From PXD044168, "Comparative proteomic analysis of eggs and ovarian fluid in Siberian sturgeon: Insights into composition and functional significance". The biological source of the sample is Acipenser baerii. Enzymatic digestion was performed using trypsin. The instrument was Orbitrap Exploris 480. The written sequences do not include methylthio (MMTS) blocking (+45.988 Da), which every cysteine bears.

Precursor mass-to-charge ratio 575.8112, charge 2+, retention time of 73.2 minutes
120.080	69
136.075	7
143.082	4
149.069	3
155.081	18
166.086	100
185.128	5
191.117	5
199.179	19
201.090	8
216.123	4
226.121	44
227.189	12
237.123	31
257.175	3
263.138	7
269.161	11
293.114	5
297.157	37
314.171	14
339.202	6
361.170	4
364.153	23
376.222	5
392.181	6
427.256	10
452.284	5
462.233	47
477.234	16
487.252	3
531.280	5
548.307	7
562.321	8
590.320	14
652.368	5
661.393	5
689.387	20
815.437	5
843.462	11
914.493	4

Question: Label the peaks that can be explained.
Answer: y1 +F at 166.086; y2 +A at 237.123; y5 +PGA at 462.233; b4 at 427.256; b5 +Y at 590.320; b6 +V at 689.387; b8 +PG at 843.462; b9 +A at 914.493; a2 at 199.179; a5 at 562.321; a6 at 661.393; internal-AA at 143.082; internal-PG at 155.081; internal-LA at 185.128; internal-YV at 263.138; internal-EY at 293.114; internal-PGAA at 297.157; internal-LAE at 314.171; internal-AEY at 364.153; internal-EYV at 392.181; internal-LAEY at 477.234; immonium F at 120.080; immonium Y at 136.075

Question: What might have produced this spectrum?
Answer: ILAEYVPGAAF
P(correct): 98%
Alternatives: nothing close

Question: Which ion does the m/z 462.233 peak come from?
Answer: m/z 462.233: y5, the last 5 residues (PGAAF), charge 1+.

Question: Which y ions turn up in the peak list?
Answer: y1, y2 and y5.